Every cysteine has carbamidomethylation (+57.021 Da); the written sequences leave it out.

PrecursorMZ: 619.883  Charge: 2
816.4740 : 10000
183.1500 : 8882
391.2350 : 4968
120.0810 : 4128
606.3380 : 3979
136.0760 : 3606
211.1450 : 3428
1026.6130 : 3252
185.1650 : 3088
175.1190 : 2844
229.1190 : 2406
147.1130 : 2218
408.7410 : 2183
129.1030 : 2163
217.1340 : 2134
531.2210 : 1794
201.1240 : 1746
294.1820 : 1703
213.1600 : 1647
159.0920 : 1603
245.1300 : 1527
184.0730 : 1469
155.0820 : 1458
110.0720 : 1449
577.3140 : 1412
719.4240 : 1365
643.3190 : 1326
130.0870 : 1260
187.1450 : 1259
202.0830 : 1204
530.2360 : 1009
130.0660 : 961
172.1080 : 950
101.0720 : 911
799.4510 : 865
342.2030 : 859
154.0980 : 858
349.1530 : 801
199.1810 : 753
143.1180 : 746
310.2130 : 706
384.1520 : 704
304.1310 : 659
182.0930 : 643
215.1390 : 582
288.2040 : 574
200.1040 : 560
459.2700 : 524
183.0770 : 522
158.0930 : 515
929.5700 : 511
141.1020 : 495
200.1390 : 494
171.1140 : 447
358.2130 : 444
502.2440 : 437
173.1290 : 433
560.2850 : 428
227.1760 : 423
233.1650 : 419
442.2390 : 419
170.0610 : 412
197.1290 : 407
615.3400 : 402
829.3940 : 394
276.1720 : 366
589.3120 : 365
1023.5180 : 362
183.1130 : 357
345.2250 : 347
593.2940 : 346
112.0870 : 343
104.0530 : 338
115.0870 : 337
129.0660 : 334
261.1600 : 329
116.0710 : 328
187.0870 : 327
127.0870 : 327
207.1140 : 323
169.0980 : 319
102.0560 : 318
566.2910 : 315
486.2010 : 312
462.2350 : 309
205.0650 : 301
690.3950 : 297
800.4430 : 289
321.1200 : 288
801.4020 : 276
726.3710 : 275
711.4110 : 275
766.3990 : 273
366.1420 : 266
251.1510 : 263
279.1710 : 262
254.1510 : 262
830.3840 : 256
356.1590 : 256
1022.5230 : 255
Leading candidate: VLPLPIFNGLR
Confidence in the match: secure, 99%
Lower-ranked matches: nothing close
Molecular formula: C60H99N15O13; Monoisotopic mass: 1237.7547 Da; Explained intensity: 33%; Cleavages seen: 9 of 10; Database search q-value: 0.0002; From protein: SET-3 (set-3, Q7SDP1); Protein positions: 653-663; Organism: Neurospora crassa; Measured neutral mass: 1237.751 Da
Annotated peaks:
mz,ion
816.4740,y7
120.0810,immonium F
606.3380,y5
1026.6130,y9
185.1650,a2
175.1190,y1
408.7410,y7 2+
213.1600,b2
719.4240,y6
799.4510,y7-NH3
310.2130,b3
288.2040,y2
459.2700,y4
158.0930,y1-NH3
358.2130,int PIF
442.2390,y4-NH3
589.3120,y5-NH3
345.2250,y3
112.0870,immonium R-NH3

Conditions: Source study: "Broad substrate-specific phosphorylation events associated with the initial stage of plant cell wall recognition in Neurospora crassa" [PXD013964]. The biological source of the sample is Neurospora crassa. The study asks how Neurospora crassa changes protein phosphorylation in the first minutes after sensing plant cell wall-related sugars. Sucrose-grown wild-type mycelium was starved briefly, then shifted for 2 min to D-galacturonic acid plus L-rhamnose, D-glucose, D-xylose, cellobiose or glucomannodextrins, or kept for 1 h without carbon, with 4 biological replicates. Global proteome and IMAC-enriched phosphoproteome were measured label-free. The digesting enzyme was trypsin. Tandem mass spectra were obtained on Q Exactive.